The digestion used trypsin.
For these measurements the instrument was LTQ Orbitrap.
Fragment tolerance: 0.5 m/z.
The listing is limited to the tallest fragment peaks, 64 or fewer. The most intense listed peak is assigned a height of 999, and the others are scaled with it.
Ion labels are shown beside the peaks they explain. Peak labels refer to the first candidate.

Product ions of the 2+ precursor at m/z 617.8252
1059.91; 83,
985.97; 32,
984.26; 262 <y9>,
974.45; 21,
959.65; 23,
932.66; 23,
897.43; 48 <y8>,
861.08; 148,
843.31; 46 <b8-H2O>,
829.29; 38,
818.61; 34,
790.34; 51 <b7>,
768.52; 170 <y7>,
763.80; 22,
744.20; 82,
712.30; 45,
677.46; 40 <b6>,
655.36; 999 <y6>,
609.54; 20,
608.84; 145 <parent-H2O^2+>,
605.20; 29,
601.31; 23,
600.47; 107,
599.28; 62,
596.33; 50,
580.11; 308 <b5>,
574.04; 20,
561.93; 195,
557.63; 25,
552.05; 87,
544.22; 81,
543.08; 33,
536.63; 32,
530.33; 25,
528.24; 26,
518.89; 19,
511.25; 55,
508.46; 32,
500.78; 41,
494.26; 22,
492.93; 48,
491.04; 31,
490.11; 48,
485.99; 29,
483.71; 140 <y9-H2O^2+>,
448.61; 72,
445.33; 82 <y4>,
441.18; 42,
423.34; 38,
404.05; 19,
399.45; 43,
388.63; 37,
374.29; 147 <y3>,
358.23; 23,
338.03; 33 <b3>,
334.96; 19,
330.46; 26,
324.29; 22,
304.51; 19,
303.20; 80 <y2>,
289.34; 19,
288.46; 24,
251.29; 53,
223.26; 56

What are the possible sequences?
SYSELPLAAQR
Certainty: almost certain